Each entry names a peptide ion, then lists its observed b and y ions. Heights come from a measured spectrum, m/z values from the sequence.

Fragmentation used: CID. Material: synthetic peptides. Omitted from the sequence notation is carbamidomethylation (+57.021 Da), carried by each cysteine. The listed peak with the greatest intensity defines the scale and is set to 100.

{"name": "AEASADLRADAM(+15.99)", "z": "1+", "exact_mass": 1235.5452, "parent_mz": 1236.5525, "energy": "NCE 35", "mz_array": [545.22, 579.26, 658.30, 692.34, 807.37, 814.41, 878.40, 885.44, 965.44, 1000.47, 1036.47, 1071.51], "intensity_array": [1, 1, 1, 60, 1, 7, 1, 4, 1, 100, 35, 21], "ion": ["b6+", "y5+", "b7+", "y6+", "y7+", "b8+", "y8+", "b9+", "y9+", "b10+", "y10+", "b11+"]}

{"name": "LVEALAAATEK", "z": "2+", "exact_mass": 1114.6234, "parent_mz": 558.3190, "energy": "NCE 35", "mz_array": [213.16, 260.14, 276.16, 342.20, 352.20, 377.20, 413.24, 448.24, 452.24, 519.28, 526.32, 590.31, 597.36, 668.40, 703.40, 739.43, 774.44, 840.48, 903.48, 969.53, 1002.55], "intensity_array": [26, 1, 3, 9, 1, 28, 16, 31, 6, 38, 36, 63, 27, 26, 23, 22, 28, 3, 100, 2, 2], "ion": ["b2+", "y5++", "y2+", "b3+", "y7++", "y3+", "b4+", "y4+", "y9++", "y5+", "b5+", "y6+", "b6+", "b7+", "y7+", "b8+", "y8+", "b9+", "y9+", "b10+", "y10+"]}

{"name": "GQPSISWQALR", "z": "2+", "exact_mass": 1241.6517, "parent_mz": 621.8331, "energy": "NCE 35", "mz_array": [175.12, 186.09, 283.14, 288.20, 337.19, 359.24, 370.17, 437.25, 483.26, 487.30, 529.29, 570.29, 593.32, 673.38, 756.37, 760.41, 873.49, 884.43, 955.46, 960.53, 1057.58, 1068.55, 1185.64], "intensity_array": [1, 2, 1, 1, 1, 2, 1, 1, 3, 2, 100, 2, 2, 3, 1, 8, 1, 2, 1, 1, 19, 2, 1], "ion": ["y1+", "b2+", "b3+", "y2+", "y5++", "y3+", "b4+", "y7++", "b5+", "y4+", "y9++", "b6+", "y10++", "y5+", "b7+", "y6+", "y7+", "b8+", "b9+", "y8+", "y9+", "b10+", "y10+"]}

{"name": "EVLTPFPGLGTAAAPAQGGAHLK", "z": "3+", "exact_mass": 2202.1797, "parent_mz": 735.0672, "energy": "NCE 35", "mz_array": [229.12, 260.20, 263.16, 342.20, 391.22, 397.26, 439.75, 443.25, 468.29, 475.26, 510.78, 525.31, 540.30, 546.30, 582.34, 625.34, 681.88, 687.37, 710.39, 710.39, 758.92, 781.43, 784.42, 832.45, 841.45, 878.48, 880.98, 931.50, 949.52, 954.53, 972.50, 988.04, 1011.55, 1020.56, 1037.58, 1091.60, 1112.60, 1183.64, 1192.64, 1249.66, 1254.67, 1325.71, 1422.76], "intensity_array": [1, 1, 1, 1, 1, 1, 1, 3, 1, 1, 1, 1, 1, 1, 1, 1, 1, 1, 1, 1, 5, 1, 1, 2, 1, 2, 100, 14, 1, 1, 1, 9, 1, 1, 1, 1, 1, 1, 1, 1, 1, 1, 1], "ion": ["b2+", "y2+", "y5++", "b3+", "y8++", "y3+", "y9++", "b4+", "y4+", "y10++", "y11++", "y5+", "b5+", "y12++", "y6+", "y14++", "y15++", "b6+", "y16++", "y7+", "y17++", "y8+", "b7+", "y18++", "b8+", "y9+", "y19++", "y20++", "y10+", "b9+", "b21++", "y21++", "b10+", "y11+", "y22++", "y12+", "b11+", "b12+", "y13+", "y14+", "b13+", "b14+", "b15+"]}

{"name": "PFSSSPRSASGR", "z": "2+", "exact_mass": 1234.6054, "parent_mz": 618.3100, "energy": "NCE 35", "mz_array": [175.12, 232.14, 245.13, 317.17, 319.17, 332.16, 365.70, 380.19, 390.21, 409.22, 419.19, 423.71, 452.73, 459.23, 477.24, 496.25, 506.22, 531.25, 569.78, 603.28, 633.34, 730.40, 759.38, 817.43, 846.41, 904.46, 917.45, 991.49, 1004.48, 1061.50, 1138.56], "intensity_array": [2, 3, 26, 1, 5, 18, 12, 1, 11, 10, 4, 1, 10, 7, 30, 30, 5, 12, 9, 100, 1, 12, 16, 5, 5, 4, 5, 12, 3, 28, 1], "ion": ["y1+", "y2+", "b2+", "y6++", "y3+", "b3+", "y7++", "b7++", "y4+", "y8++", "b4+", "b8++", "y9++", "b9++", "y5+", "y10++", "b5+", "b11++", "y11++", "b6+", "y6+", "y7+", "b7+", "y8+", "b8+", "y9+", "b9+", "y10+", "b10+", "b11+", "y11+"]}

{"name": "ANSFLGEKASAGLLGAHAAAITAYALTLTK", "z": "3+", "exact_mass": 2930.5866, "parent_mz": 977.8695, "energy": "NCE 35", "mz_array": [323.71, 361.24, 405.24, 420.19, 424.22, 462.29, 491.28, 503.25, 533.27, 567.28, 575.38, 583.34, 590.29, 618.86, 646.41, 654.38, 680.37, 708.88, 719.34, 722.91, 744.40, 758.43, 786.94, 809.48, 812.93, 843.48, 847.43, 848.44, 880.51, 883.96, 900.02, 918.47, 919.48, 928.54, 964.05, 981.56, 1005.50, 1007.57, 1026.55, 1043.09, 1062.07, 1076.54, 1094.65, 1107.14, 1133.56, 1143.60, 1165.68, 1171.66, 1179.12, 1200.17, 1235.66, 1236.72, 1246.64, 1256.71, 1286.18, 1307.76, 1330.24, 1342.72, 1359.73, 1373.76, 1393.25, 1416.75, 1430.78, 1444.82, 1487.79, 1515.85, 1572.87, 1624.84, 1685.96, 1695.88, 1799.04, 1837.96, 1856.06, 1951.04], "intensity_array": [1, 7, 2, 2, 2, 11, 3, 3, 9, 1, 10, 4, 2, 5, 12, 2, 2, 8, 9, 30, 4, 5, 19, 26, 54, 15, 15, 100, 35, 46, 7, 20, 86, 31, 7, 13, 11, 19, 13, 41, 41, 12, 46, 49, 7, 28, 55, 21, 34, 75, 23, 90, 7, 25, 13, 53, 11, 13, 18, 10, 8, 21, 2, 15, 27, 5, 6, 2, 5, 1, 1, 2, 1, 2], "ion": ["y6++", "y3+", "y7++", "b4+", "b8++", "y4+", "y9++", "b10++", "b5+", "b12++", "y5+", "y11++", "b6+", "y12++", "y6+", "y13++", "b14++", "b15++", "b7+", "y14++", "b16++", "y15++", "y16++", "y7+", "b17++", "y17++", "b8+", "b18++", "y8+", "b19++", "y18++", "b9+", "b20++", "y19++", "y20++", "y9+", "b10+", "y21++", "b22++", "y22++", "b23++", "b11+", "y10+", "y23++", "b12+", "b24++", "y11+", "y24++", "b25++", "y25++", "b26++", "y12+", "b13+", "y26++", "b27++", "y13+", "y27++", "b28++", "b14+", "y28++", "b29++", "b15+", "y29++", "y14+", "b16+", "y15+", "y16+", "b17+", "y17+", "b18+", "y18+", "b20+", "y19+", "b21+"]}

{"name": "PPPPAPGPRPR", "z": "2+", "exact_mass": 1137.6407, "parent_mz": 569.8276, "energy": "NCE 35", "mz_array": [175.12, 195.11, 272.17, 292.17, 340.20, 375.72, 424.25, 428.27, 434.25, 460.26, 472.77, 482.77, 521.30, 525.33, 582.35, 614.33, 679.40, 711.38, 750.44, 847.49, 867.48, 944.54, 964.54, 1041.60], "intensity_array": [2, 3, 2, 1, 2, 2, 7, 1, 2, 5, 100, 2, 67, 4, 2, 1, 6, 1, 1, 7, 3, 15, 1, 1], "ion": ["y1+", "b2+", "y2+", "b3+", "y6++", "y7++", "y8++", "y3+", "b9++", "b5+", "y9++", "b10++", "y10++", "y4+", "y5+", "b7+", "y6+", "b8+", "y7+", "y8+", "b9+", "y9+", "b10+", "y10+"]}

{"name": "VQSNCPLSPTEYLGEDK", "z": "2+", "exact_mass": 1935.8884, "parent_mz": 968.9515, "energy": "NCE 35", "mz_array": [315.17, 391.18, 429.21, 448.20, 526.25, 561.29, 589.24, 626.31, 674.84, 686.29, 724.35, 754.85, 799.38, 811.87, 853.39, 855.39, 886.41, 919.42, 954.44, 983.46, 1051.49, 1084.51, 1138.53, 1213.55, 1251.61, 1348.66, 1376.62, 1489.70, 1508.69, 1546.72, 1622.74, 1675.76, 1709.77, 1790.79], "intensity_array": [1, 1, 3, 10, 1, 9, 12, 1, 2, 1, 18, 8, 10, 2, 8, 23, 12, 5, 2, 1, 95, 1, 71, 6, 5, 100, 4, 8, 14, 1, 6, 4, 16, 3], "ion": ["b3+", "y3+", "b4+", "y4+", "y9++", "y5+", "b5+", "y11++", "y12++", "b6+", "y6+", "y13++", "b7+", "y14++", "y7+", "y15++", "b8+", "y16++", "y8+", "b9+", "y9+", "b10+", "y10+", "b11+", "y11+", "y12+", "b12+", "b13+", "y13+", "b14+", "y14+", "b15+", "y15+", "b16+"]}

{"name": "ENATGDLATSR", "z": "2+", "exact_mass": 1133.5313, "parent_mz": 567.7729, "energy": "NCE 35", "mz_array": [175.12, 244.09, 262.15, 274.16, 315.13, 331.68, 360.19, 363.20, 410.71, 416.18, 434.24, 446.23, 503.25, 547.32, 588.23, 662.35, 701.31, 719.37, 772.35, 820.42, 873.39, 891.45, 960.43, 1005.50], "intensity_array": [35, 7, 29, 8, 13, 7, 3, 80, 16, 20, 80, 31, 22, 100, 18, 33, 18, 87, 7, 54, 7, 23, 44, 3], "ion": ["y1+", "b2+", "y2+", "y5++", "b3+", "y6++", "y7++", "y3+", "y8++", "b4+", "y4+", "y9++", "y10++", "y5+", "b6+", "y6+", "b7+", "y7+", "b8+", "y8+", "b9+", "y9+", "b10+", "y10+"]}

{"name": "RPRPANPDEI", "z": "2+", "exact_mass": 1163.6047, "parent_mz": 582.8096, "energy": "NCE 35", "mz_array": [254.16, 261.14, 289.68, 346.70, 376.17, 395.23, 410.26, 452.74, 456.23, 473.22, 504.76, 507.32, 517.26, 578.35, 587.27, 658.30, 692.40, 755.36, 789.45, 904.47, 911.46, 1008.51, 1033.52], "intensity_array": [8, 1, 1, 4, 1, 1, 3, 100, 1, 5, 1, 1, 15, 1, 1, 1, 2, 3, 1, 1, 8, 4, 1], "ion": ["b2+", "y2+", "b5++", "b6++", "y3+", "b7++", "b3+", "b8++", "y8++", "y4+", "y9++", "b4+", "b9++", "b5+", "y5+", "y6+", "b6+", "y7+", "b7+", "b8+", "y8+", "y9+", "b9+"]}

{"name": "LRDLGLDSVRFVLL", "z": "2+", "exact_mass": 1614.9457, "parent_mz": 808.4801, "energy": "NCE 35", "mz_array": [245.19, 270.19, 344.25, 385.22, 392.22, 417.27, 435.74, 485.27, 491.32, 498.30, 531.32, 555.32, 563.32, 616.37, 636.86, 647.42, 668.41, 673.89, 686.39, 742.93, 746.49, 751.94, 783.44, 833.52, 870.47, 948.55, 969.54, 1061.64, 1118.66, 1125.64, 1231.74, 1272.71, 1346.77, 1371.77, 1484.86, 1502.87], "intensity_array": [1, 4, 1, 14, 1, 1, 1, 1, 1, 2, 1, 2, 15, 1, 6, 4, 7, 1, 20, 19, 3, 61, 100, 100, 3, 11, 4, 3, 12, 1, 27, 1, 16, 1, 1, 1], "ion": ["y2+", "b2+", "y3+", "b3+", "b7++", "y7++", "b8++", "b9++", "y4+", "b4+", "y9++", "b5+", "b10++", "y11++", "b11++", "y5+", "b6+", "y12++", "b12++", "b13++", "y6+", "y13++", "b7+", "y7+", "b8+", "y8+", "b9+", "y9+", "y10+", "b10+", "y11+", "b11+", "y12+", "b12+", "b13+", "y13+"]}

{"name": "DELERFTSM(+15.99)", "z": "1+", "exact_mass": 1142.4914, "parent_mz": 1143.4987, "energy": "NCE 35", "mz_array": [487.20, 501.20, 643.30, 657.30, 786.35, 790.37, 891.42, 899.43, 978.45, 1028.47], "intensity_array": [2, 1, 15, 20, 1, 6, 7, 39, 29, 100], "ion": ["b4+", "y4+", "b5+", "y5+", "y6+", "b6+", "b7+", "y7+", "b8+", "y8+"]}

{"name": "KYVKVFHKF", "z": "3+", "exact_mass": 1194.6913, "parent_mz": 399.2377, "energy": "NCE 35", "mz_array": [166.09, 216.12, 260.17, 289.66, 292.17, 294.18, 309.70, 339.19, 383.24, 391.23, 403.24, 431.24, 451.77, 452.77, 515.81, 519.33, 534.31, 578.31, 618.40, 677.38, 765.47, 805.47, 902.52, 904.54], "intensity_array": [21, 1, 1, 10, 7, 9, 6, 44, 3, 11, 2, 11, 23, 31, 72, 11, 100, 12, 1, 4, 1, 3, 3, 1], "ion": ["y1+", "y3++", "b4++", "y4++", "b2+", "y2+", "b5++", "y5++", "b6++", "b3+", "y6++", "y3+", "b7++", "y7++", "b8++", "b4+", "y8++", "y4+", "b5+", "y5+", "b6+", "y6+", "b7+", "y7+"]}

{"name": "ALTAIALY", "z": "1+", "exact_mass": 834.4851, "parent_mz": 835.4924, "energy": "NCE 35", "mz_array": [286.18, 295.17, 357.21, 366.20, 470.30, 479.29, 541.33, 550.32, 651.37, 654.42, 764.46], "intensity_array": [1, 1, 4, 1, 14, 2, 66, 1, 2, 100, 1], "ion": ["b3+", "y2+", "b4+", "y3+", "b5+", "y4+", "b6+", "y5+", "y6+", "b7+", "y7+"]}